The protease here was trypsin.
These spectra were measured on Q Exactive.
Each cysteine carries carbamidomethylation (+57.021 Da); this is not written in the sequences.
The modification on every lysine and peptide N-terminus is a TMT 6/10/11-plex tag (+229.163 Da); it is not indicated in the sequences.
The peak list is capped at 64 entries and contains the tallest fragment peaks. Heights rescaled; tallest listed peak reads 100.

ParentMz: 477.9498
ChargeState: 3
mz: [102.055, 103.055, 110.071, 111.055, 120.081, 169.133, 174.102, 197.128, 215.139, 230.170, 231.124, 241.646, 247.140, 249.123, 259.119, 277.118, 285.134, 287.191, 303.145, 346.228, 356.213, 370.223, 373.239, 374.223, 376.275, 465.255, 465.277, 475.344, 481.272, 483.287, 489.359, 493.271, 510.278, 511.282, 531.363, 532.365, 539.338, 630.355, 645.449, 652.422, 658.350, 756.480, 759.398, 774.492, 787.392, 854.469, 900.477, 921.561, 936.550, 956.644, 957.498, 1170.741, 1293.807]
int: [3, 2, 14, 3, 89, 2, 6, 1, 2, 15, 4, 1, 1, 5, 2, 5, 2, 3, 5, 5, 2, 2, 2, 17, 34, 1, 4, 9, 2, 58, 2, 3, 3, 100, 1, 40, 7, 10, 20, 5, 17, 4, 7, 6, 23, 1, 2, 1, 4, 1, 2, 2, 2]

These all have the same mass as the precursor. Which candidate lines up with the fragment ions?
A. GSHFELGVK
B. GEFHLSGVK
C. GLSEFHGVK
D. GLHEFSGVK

Chosen: A (GSHFELGVK). b and y ions matched in the spectrum: 13 for A, 6 for B, 6 for C and 6 for D.

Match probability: 0.99
Interpreted peaks: 511.282 b3, 120.081 Imm-F, 483.287 a3, 532.365 y3, 376.275 y1, 787.392 b5, 645.449 y4, 374.223 b2, 658.350 b4, 230.170 intact tag, 110.071 Imm-H, 630.355 a4, 475.344 y2, 759.398 a5, 774.492 y5, 249.123 int. FE-28, 277.118 int. FE, 346.228 a2, 756.480 y5-18, 493.271 b3-18, 287.191 b1, 102.055 Imm-E, 957.498 b7, 285.134 int. HF, 356.213 b2-18, 900.477 b6, 247.140 b3-18^2, 921.561 y6